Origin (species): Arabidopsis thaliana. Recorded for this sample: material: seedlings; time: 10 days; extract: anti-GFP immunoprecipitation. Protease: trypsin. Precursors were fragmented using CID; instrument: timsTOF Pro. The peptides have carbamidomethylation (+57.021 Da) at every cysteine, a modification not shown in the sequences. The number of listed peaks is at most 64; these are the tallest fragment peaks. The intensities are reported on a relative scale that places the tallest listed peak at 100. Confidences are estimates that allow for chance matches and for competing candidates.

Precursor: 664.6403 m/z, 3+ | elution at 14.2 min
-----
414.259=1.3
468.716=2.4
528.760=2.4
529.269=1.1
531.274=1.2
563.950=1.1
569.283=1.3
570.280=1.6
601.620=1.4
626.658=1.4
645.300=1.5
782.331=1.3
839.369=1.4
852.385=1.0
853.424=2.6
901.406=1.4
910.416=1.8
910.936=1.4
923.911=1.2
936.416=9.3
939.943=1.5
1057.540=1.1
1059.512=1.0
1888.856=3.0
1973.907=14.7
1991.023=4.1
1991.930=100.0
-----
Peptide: NGDNEIREKPGYEAEDR [90%]
Modifications: none; Molecular formula: C81H126N26O33; Precursor error: +0.5 ppm; Bond coverage: 5 of 16; Stretches of unproven order: N1-G2, N4-K9, Y12-R17
Assigned peaks: y6 (782.331), y7 (839.369), y8 (936.416), y8++ (468.716), y14++ (853.424), y14+++ (569.283), y15++ (910.936), b9++ (528.760), b8-H2O (910.416), p (1991.930)